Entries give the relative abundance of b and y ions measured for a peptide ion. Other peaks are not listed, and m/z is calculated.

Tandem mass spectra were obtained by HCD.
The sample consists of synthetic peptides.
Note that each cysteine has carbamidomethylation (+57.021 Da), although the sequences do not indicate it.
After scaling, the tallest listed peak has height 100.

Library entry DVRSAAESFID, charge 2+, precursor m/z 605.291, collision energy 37
134.045 5 y1
215.103 3 b2
247.129 39 y2
300.659 1 b6^2+
365.180 3 b7^2+
371.204 7 b3
408.696 4 b8^2+
458.236 3 b4
529.273 8 b5
600.310 20 b6
729.353 46 b7
816.385 100 b8
963.453 85 b9

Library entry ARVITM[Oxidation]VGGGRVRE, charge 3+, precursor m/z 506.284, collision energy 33
148.060 15 y1
228.146 38 b2
271.176 11 b5^2+
304.162 9 y2
327.214 13 b3
337.191 9 y6^2+
344.694 30 b6^2+
365.701 21 y7^2+
394.228 6 b7^2+
403.230 15 y3
415.236 32 y8^2+
440.298 28 b4
488.753 9 y9^2+
539.277 49 y10^2+
541.346 43 b5
557.811 11 b11^2+
595.819 72 y11^2+
616.353 9 y5
645.353 100 y12^2+
688.381 70 b6
730.395 15 y7
787.449 13 b7

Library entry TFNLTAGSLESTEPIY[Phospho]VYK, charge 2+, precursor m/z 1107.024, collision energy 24
147.113 11 y1
363.166 32 b3
409.245 18 y3
476.250 12 b4
577.298 12 b5
648.335 12 b6
652.274 14 y4
792.389 11 b8
862.411 100 y6
982.966 13 y17^2+
991.454 34 y7
1034.515 15 b10
1092.501 17 y8
1179.533 66 y9
1308.576 46 y10
1421.660 31 y11
1508.692 19 y12
1565.714 50 y13
1636.751 32 y14
1737.798 13 y15

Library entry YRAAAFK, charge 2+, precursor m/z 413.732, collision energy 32
147.113 65 y1
294.181 12 y2
320.172 10 b2
462.246 16 b4
507.293 5 y5
533.283 100 b5
680.352 52 b6

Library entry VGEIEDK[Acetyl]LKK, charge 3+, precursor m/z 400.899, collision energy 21
147.113 2 y1
157.097 4 b2
286.140 1 b3
401.737 2 y6^2+
458.279 10 y7^2+
522.800 12 y8^2+
551.311 100 y9^2+
558.397 1 y4
673.424 2 y5
802.467 4 y6
915.551 2 y7

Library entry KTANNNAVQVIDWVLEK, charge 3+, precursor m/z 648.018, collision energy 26
147.113 7 y1
276.155 9 y2
322.162 28 b6^2+
357.680 55 b7^2+
389.239 16 y3
407.214 21 b8^2+
451.753 10 y7^2+
471.244 24 b9^2+
488.308 10 y4
520.778 19 b10^2+
529.273 7 b5
565.316 8 y9^2+
614.850 2 y10^2+
643.316 24 b6
674.387 28 y5
714.353 100 b7
727.873 2 b13^2+
789.414 73 y6
813.421 64 b8
902.498 90 y7
941.480 37 b9
1001.567 72 y8
1040.548 18 b10
1129.625 65 y9
1228.694 3 y10
1268.659 2 b12

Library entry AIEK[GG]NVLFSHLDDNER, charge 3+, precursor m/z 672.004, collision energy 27
175.119 6 y1
185.128 29 b2
314.171 4 b3
418.204 7 y3
449.704 12 y7^2+
493.220 13 y8^2+
556.309 7 b4
566.755 23 y9^2+
623.297 24 y10^2+
648.258 10 y5
672.831 14 y11^2+
729.852 52 y12^2+
761.342 21 y6
769.420 7 b6
798.904 4 b13^2+
850.921 49 y13^2+
882.504 5 b7
898.401 9 y7
915.442 100 y14^2+
971.984 4 y15^2+
985.433 13 y8
1132.502 13 y9
1245.586 7 y10

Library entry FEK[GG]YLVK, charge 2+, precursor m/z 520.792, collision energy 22
147.113 56 y1
246.181 24 y2
277.118 51 b2
359.265 10 y3
382.737 5 y5^2+
447.258 12 y6^2+
519.256 19 b3
522.329 31 y4
682.320 7 b4
764.466 100 y5
795.404 23 b5
893.509 25 y6
894.472 55 b6

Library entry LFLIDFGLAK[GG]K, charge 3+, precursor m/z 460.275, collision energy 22
147.113 5 y1
230.648 4 y3^2+
261.160 63 b2
287.190 12 y4^2+
315.700 9 y5^2+
374.244 17 b3
389.251 20 y2
446.748 8 y7^2+
460.288 100 y3
487.328 4 b4
503.290 25 y8^2+
559.832 91 y9^2+
573.372 21 y4
602.355 23 b5
630.393 37 y5
633.366 41 y10^2+
749.423 3 b6
777.462 18 y6
806.445 24 b7
892.489 50 y7
919.529 3 b8
1005.573 7 y8

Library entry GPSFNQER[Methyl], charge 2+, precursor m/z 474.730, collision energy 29
155.081 38 b2
189.135 12 y1
242.114 22 b3
318.177 9 y2
354.177 2 y5^2+
389.182 6 b4
446.220 46 y7^2+
503.225 1 b5
560.279 65 y4
707.347 50 y5
794.379 100 y6

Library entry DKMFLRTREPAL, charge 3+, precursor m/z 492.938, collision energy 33
132.102 8 y1
244.129 5 b2
300.192 2 y3
375.170 2 b3
478.288 4 y8^2+
551.822 29 y9^2+
617.342 100 y10^2+
673.356 3 b11^2+
681.390 3 y11^2+
686.383 6 y6

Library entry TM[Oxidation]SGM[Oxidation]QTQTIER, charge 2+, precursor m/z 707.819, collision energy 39
175.119 95 y1
249.090 82 b2
304.162 59 y2
336.122 14 b3
393.144 11 b4
417.246 45 y3
518.293 77 y4
646.352 64 y5
747.400 100 y6
875.458 89 y7
1079.515 20 y9
1166.547 32 y10